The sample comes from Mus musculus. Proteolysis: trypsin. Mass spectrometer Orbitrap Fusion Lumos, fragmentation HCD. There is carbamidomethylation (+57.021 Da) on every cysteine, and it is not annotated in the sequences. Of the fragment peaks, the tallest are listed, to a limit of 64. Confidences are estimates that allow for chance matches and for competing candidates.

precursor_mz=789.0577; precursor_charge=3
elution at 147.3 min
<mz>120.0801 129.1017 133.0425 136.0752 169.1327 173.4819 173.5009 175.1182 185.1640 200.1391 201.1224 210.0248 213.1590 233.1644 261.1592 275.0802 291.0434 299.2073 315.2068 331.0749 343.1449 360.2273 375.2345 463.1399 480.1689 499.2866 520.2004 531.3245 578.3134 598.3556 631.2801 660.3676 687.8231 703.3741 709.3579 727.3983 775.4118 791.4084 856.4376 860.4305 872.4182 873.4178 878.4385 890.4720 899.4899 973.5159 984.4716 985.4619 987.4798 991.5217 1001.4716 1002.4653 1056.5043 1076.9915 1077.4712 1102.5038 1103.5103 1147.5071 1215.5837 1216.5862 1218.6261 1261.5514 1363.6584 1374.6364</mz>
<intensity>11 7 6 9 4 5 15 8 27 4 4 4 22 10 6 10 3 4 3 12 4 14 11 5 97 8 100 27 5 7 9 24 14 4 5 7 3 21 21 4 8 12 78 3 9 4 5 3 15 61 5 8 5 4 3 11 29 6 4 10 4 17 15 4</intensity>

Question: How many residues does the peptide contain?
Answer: Residue count: 21.

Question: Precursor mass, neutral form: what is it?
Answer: By the relation M = (m/z − 1.00728) × 3, M is 2364.151 Da.

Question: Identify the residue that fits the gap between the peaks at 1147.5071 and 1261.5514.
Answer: The gap is 114.0443, which matches asparagine (N), residue mass 114.0429.

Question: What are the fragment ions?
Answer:
175.1182,y1
375.2345,y3
531.3245,y5
660.3676,y6
791.4084,y7
878.4385,y8
991.5217,y9
200.1391,b2
299.2073,b3
499.2866,b5
598.3556,b6
727.3983,b7
856.4376,b8
987.4798,b9
1147.5071,b10
1261.5514,b11
631.2801,b11++
1374.6364,b12
687.8231,b12++
860.4305,y8-H2O
973.5159,y9-H2O
133.0425,imm. C(cam)

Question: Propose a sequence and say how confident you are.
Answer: KAVAEVEEMCNILSMEGVTVR
Probability correct: 99%

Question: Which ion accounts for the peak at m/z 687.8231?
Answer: Peak at m/z 687.8231, assigned b12++: the first 12 residues (KAVAEVEEMCNI), charge 2+.

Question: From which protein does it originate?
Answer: Glycine amidinotransferase, mitochondrial (Gatm, Q9D964), residues 122 to 142.

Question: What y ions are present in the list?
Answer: y1, y3, y5, y6, y7, y8 and y9.

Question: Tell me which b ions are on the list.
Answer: b2, b3, b5, b6, b7, b8, b9, b10, b11 and b12.